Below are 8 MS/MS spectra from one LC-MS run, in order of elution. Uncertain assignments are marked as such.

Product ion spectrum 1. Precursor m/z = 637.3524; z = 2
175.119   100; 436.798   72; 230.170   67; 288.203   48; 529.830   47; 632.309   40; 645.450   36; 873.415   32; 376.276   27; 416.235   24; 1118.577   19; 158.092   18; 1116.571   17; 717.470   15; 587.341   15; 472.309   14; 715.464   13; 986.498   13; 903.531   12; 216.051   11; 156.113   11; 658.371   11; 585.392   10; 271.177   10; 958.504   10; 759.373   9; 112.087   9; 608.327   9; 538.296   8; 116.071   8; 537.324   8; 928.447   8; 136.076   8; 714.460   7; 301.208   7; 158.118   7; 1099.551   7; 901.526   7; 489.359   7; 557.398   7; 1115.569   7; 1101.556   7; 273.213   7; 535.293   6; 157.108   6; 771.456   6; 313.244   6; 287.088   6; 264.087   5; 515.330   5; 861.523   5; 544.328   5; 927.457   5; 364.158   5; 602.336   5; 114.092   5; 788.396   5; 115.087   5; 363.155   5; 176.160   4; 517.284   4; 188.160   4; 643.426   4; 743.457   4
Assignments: 112.09 is immonium R-NH3, 157.11 is y1-H2O, 158.09 is y1-NH3, 175.12 is y1, 230.17 is tag ion, 271.18 is y2-NH3, 288.20 is y2, 416.24 is b2, 515.33 is y4, 759.37 is b4, 873.42 is b5, 958.50 is a6, 986.50 is b6
Likeliest peptide: [TMT6plex]-DADK[Succinyl]NIIR, probability 85%; else anything else, probability 15%
Intensity explained: 38% | Source protein: Isoleucine--tRNA ligase, cytoplasmic (Iars1, Q8BU30) | Observed mass: 1272.690 Da

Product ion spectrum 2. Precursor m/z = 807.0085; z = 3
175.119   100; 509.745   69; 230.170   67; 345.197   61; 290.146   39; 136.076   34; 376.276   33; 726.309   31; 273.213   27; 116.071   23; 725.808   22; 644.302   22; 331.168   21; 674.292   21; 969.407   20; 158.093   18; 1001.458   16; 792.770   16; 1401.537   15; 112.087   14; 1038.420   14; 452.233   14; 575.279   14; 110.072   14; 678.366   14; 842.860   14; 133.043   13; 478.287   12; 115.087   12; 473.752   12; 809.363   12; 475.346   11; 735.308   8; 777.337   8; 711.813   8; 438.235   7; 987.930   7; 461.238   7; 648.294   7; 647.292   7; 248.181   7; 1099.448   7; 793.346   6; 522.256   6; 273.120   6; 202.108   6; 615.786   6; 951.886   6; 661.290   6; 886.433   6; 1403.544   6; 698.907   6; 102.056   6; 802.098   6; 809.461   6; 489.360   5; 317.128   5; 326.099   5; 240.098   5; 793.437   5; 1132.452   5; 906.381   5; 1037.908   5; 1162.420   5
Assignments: 102.06 is immonium E, 112.09 is immonium R-NH3, 133.04 is immonium C(cam), 136.08 is immonium Y, 158.09 is y1-NH3, 175.12 is y1, 230.17 is tag ion, 273.12 is y2-NH3, 290.15 is y2, 317.13 is internal C[Carbamidomethyl]GV, 331.17 is b3++, 345.20 is b1, 452.23 is b5++, 509.75 is b6++, 575.28 is y5, 644.30 is b3-NH3, 661.29 is b8++, 725.81 is b9++, 726.31 is b9++ 13C, 735.31 is y6, 842.86 is b11++, 886.43 is b5-NH3, 969.41 is y8, 1001.46 is b6-NH3, 1037.91 is y16++, 1401.54 is y11
Likeliest peptide: [TMT6plex]-DC[Carbamidomethyl]RLEDE[Methyl]C[Carbamidomethyl]EYAC[Carbamidomethyl]GVEDR, probability 85%; else [TMT6plex]-DC[Carbamidomethyl]RLEDEC[Carbamidomethyl]E[Methyl]YAC[Carbamidomethyl]GVEDR, probability 5%
Intensity explained: 63% | Source protein: Titin (Ttn, A2ASS6) | Observed mass: 2418.004 Da

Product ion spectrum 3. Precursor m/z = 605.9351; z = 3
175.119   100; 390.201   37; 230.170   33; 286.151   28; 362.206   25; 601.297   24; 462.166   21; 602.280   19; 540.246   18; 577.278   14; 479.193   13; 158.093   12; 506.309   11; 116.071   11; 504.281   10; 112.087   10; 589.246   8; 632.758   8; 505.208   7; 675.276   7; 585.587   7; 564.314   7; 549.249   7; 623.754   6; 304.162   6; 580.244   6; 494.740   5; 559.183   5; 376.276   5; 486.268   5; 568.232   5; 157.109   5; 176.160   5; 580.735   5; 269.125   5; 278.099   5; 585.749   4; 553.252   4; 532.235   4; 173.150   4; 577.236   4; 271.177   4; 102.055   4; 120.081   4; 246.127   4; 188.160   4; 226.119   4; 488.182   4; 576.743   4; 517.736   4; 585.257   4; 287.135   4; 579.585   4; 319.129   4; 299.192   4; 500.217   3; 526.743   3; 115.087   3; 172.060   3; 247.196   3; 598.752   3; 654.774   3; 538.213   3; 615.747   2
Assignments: 102.06 is immonium E, 112.09 is immonium R-NH3, 157.11 is y1-H2O, 158.09 is y1-NH3, 175.12 is y1, 230.17 is tag ion, 286.15 is y2-H2O, 287.14 is y2-NH3, 304.16 is y2, 362.21 is a1, 390.20 is b1, 500.22 is y8++, 577.28 is y4, 598.75 is y10-H2O++, 602.28 is b3
Likeliest peptide: [TMT6plex]-C[Carbamidomethyl]PDNTLGVDC[Carbamidomethyl]IER plus a calcium ion in place of two protons (+37.947 Da), site not determined, probability 90%
Source protein: Nidogen-1 (Nid1, P10493) | Observed mass: 1814.783 Da

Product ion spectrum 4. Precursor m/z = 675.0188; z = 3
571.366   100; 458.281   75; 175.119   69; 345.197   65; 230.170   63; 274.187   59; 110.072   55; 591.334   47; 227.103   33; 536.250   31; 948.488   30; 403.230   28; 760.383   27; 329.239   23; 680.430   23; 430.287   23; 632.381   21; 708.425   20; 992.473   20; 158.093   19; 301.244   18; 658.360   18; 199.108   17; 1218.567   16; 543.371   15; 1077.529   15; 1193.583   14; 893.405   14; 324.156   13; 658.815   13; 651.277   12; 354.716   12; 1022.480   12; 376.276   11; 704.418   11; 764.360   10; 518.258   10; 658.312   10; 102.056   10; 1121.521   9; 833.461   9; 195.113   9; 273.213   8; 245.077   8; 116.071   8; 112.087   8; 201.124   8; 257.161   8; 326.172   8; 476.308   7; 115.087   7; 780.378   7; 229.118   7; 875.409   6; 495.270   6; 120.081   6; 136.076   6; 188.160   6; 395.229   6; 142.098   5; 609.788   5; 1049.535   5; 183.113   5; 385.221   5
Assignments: none
Likeliest peptide: none found
Observed mass: 2022.035 Da

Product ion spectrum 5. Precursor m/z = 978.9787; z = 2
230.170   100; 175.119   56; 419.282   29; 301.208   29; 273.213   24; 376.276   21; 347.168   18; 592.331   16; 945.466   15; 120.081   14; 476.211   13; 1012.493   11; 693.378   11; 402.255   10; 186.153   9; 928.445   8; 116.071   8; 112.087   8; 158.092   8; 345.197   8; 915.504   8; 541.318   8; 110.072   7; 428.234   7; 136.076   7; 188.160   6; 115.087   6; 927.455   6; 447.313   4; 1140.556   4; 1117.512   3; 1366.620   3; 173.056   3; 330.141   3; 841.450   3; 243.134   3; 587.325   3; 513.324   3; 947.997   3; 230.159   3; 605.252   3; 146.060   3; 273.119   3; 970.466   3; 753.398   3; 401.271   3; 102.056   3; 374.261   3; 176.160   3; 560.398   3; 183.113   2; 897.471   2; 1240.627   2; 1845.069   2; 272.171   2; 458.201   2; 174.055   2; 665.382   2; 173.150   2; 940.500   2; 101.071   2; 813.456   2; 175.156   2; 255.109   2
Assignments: 101.07 is immonium Q, 102.06 is immonium E, 112.09 is immonium R-NH3, 120.08 is immonium F, 158.09 is y1-NH3, 173.06 is internal GD, 175.12 is y1, 230.17 is tag ion, 243.13 is internal LE, 273.12 is y2-NH3, 273.21 is a1, 301.21 is b1, 330.14 is y3-NH3, 347.17 is y3, 374.26 is a2, 402.26 is b2, 458.20 is y4-H2O, 476.21 is y4, 592.33 is b3, 605.25 is y5, 665.38 is a4, 693.38 is b4, 897.47 is b6, 927.46 is y8-H2O, 928.45 is y8-NH3, 945.47 is y8, 970.47 is p-NH3++, 1012.49 is b7, 1117.51 is y10, 1140.56 is b8
Likeliest peptide: [TMT6plex]-ATW[Trp->Kynurenin]TFGDQVLEEGDR, probability 90%
Intensity explained: 68% | Source protein: Titin (Ttn, A2ASS6) | Observed mass: 1955.943 Da

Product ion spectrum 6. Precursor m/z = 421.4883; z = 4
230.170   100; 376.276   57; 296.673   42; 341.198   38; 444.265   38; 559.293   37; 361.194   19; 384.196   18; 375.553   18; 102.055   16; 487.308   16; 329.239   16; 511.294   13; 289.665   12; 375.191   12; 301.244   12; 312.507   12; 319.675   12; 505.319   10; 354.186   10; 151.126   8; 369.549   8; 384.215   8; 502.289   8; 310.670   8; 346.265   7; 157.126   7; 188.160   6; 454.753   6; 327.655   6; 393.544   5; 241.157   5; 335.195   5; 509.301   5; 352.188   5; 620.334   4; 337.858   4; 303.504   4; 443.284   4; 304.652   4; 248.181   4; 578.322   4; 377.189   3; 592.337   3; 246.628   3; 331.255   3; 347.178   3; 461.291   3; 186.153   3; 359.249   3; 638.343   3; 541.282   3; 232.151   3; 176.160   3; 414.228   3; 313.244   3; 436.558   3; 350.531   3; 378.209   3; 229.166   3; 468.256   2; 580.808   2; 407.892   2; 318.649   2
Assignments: 102.06 is immonium E, 230.17 is tag ion, 301.24 is a1, 327.66 is y3-H2O++, 329.24 is b1, 359.25 is y1-NH3, 376.28 is y1, 384.20 is y4-H2O++, 444.27 is b2, 487.31 is y2-H2O, 505.32 is y2, 541.28 is b3-H2O, 559.29 is b3, 620.33 is y8++
Likeliest peptide: [TMT6plex]-VDDLLIIEEK[TMT6plex] with a calcium ion in place of two protons (+37.947 Da); the site is not settled, probability 90%
Source protein: Cytoplasmic dynein 1 heavy chain 1 (Dync1h1, Q9JHU4) | Observed mass: 1681.924 Da

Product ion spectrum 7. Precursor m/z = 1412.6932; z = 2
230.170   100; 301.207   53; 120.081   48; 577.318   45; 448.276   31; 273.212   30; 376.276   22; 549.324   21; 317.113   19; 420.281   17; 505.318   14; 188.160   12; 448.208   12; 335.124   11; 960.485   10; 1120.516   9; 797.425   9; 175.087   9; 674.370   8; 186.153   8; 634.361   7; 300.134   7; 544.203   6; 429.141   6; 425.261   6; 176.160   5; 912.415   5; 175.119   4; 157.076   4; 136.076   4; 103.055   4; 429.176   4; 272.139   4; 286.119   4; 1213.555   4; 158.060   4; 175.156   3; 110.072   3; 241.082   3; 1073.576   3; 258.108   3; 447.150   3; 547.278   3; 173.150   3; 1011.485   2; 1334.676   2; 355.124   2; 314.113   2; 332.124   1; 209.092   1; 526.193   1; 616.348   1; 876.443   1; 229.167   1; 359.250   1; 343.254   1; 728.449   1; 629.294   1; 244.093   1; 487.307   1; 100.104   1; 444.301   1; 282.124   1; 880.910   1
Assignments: 120.08 is immonium F, 136.08 is immonium Y, 230.17 is tag ion, 244.09 is internal EN, 258.11 is internal QE, 272.14 is internal PW[Oxidation]-CO, 273.21 is a1, 300.13 is internal PW[Oxidation], 301.21 is b1, 314.11 is internal W[Oxidation]E-H2O, 332.12 is internal W[Oxidation]E, 359.25 is y1-NH3, 376.28 is y1, 420.28 is a2, 429.14 is internal W[Oxidation]ED-H2O, 429.18 is internal EPW[Oxidation], 447.15 is internal W[Oxidation]ED, 448.28 is b2, 487.31 is y2-H2O, 505.32 is y2, 544.20 is internal PW[Oxidation]ED, 549.32 is a3, 577.32 is b3, 616.35 is y3-H2O, 634.36 is y3, 674.37 is b4, 797.43 is y4, 876.44 is b5, 960.49 is y5, 1073.58 is y6, 1120.52 is b7, 1334.68 is y8
Likeliest peptide: [TMT6plex]-AFEPW[Oxidation]EDIQENFLYYEEK[TMT6plex], probability 75%; else anything else, probability 25%
Observed mass: 2823.372 Da

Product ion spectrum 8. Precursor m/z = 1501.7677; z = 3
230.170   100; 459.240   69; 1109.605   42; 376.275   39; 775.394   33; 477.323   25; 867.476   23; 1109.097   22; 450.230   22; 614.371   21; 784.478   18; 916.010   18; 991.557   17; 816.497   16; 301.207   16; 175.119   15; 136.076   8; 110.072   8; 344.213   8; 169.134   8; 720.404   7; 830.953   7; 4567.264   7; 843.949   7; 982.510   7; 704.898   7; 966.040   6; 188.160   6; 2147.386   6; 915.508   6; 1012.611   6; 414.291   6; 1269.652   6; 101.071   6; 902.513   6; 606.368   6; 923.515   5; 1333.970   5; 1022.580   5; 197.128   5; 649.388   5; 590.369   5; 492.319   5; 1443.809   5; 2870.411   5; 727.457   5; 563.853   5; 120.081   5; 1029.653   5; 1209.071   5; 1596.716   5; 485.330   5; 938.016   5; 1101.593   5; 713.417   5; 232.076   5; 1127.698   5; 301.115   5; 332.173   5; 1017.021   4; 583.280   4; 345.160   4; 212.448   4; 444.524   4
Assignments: 120.08 is immonium F, 136.08 is immonium Y, 230.17 is tag ion, 344.21 is b1, 345.16 is internal IC[Carbamidomethyl]A, 376.28 is y1, 459.24 is b2, 477.32 is y2, 606.37 is y3, 704.90 is b9-NH3++, 713.42 is b9++, 720.40 is y4, 816.50 is b3, 843.95 is b11-NH3++, 867.48 is y5, 982.51 is y6, 1012.61 is b5, 1269.65 is y9
Likeliest peptide: [TMT6plex]-NDK[TMT6plex]PVRAGQ[Deamidated]YDGLVELATIC[Carbamidomethyl]ALC[Carbamidomethyl]NDSSLDFNETK[TMT6plex] picked at isotope +1, probability 70%; else [TMT6plex]-NDK[TMT6plex]PVRAGQYDGLVELATIC[Carbamidomethyl]ALC[Carbamidomethyl]N[Deamidated]DSSLDFNETK[TMT6plex] picked at isotope +1, probability 15%; else anything else, probability 15%
Source protein: Sarcoplasmic/endoplasmic reticulum calcium ATPase 1 (Atp2a1, Q8R429) | Observed mass: 4502.281 Da (M+1 peak)

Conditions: The sample was taken from Mus musculus. Experimental condition: strain: C57BL/6 background; material: tibialis anterior muscle; health: mixed: healthy and Duchenne muscular dystrophy models; multiplexed genotypes: wild type, mdx, mdx52 (3 mice each); fraction: IEF fraction 13. The digest was prepared with trypsin. Spectra were acquired by HCD fragmentation; the instrument was Q Exactive.